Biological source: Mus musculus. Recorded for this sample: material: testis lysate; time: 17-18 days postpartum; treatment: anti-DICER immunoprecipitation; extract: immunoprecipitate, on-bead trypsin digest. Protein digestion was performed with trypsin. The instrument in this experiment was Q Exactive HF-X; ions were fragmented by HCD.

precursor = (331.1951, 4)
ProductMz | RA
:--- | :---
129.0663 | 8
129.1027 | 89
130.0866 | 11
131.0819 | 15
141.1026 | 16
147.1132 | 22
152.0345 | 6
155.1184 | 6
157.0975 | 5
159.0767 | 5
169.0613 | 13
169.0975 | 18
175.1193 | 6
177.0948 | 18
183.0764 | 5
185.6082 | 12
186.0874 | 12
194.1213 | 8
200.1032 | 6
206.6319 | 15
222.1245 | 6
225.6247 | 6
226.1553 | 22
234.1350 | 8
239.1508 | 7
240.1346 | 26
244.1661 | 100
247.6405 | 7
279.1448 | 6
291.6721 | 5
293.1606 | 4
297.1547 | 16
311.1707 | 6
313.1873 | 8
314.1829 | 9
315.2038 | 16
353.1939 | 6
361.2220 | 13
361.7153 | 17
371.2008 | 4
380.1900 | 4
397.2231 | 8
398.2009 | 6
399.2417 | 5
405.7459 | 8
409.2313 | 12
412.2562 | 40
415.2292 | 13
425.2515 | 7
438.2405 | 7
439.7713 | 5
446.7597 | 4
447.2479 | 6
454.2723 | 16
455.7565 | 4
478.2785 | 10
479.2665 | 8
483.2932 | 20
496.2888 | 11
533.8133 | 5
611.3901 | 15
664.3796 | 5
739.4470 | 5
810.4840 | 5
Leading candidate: GQKTPAQKAPAPK 0.99
Modifications: none
Theoretical neutral mass: 1320.7514 Da
Bond coverage: 11 of 12
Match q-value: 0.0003
Order taken from the database: G1-Q2
What each peak is: 129.1027 y1-H2O, 130.0866 y1-NH3, 141.1026 internal PA-CO, 147.1132 y1, 169.0613 b2-NH3, 169.0975 internal PA, 186.0874 b2, 200.1032 internal AQ, 206.6319 y4++, 226.1553 y2-H2O, 240.1346 internal APA, 244.1661 y2, 247.6405 b5-H2O++, 297.1547 b3-NH3, 314.1829 b3, 315.2038 y3, 361.7153 y7-NH3++, 397.2231 b4-H2O, 398.2009 b4-NH3, 405.7459 y8++, 412.2562 y4, 415.2292 b4, 425.2515 internal PAQK, 447.2479 b9-NH3++, 454.2723 y9++, 455.7565 b9++, 483.2932 y5, 496.2888 internal PAQKA, 611.3901 y6, 739.4470 y7, 810.4840 y8